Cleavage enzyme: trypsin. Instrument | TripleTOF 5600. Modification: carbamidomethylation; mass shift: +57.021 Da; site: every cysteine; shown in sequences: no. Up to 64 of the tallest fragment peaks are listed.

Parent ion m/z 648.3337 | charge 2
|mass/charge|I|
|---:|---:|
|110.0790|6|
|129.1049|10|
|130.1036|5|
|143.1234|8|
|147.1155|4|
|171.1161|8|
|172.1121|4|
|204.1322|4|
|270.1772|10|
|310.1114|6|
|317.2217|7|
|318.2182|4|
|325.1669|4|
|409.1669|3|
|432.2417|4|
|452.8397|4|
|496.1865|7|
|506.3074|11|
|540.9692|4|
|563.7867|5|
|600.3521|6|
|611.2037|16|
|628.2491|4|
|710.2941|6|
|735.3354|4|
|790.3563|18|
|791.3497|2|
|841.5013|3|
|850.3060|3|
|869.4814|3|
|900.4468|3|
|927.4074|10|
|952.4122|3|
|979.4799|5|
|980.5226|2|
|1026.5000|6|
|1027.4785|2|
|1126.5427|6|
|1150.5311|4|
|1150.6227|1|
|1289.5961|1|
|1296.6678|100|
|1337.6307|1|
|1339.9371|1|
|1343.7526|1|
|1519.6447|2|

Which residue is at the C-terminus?
Lysine, symbol K.

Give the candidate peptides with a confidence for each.
1) AVVVHGDADDLGK: 99%

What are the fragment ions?
y1	147.1155
b2	171.1161
y2	204.1322
b3	270.1772
int. HGD	310.1114
y3	317.2217
y4	432.2417
b5	506.3074
y8	790.3563
y9	927.4074
y10	1026.5000

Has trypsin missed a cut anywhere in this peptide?
It has none.

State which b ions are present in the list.
b2, b3 and b5.

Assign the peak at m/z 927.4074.
What appears at m/z 927.4074 is y9, namely the last 9 residues (HGDADDLGK), charge 1+.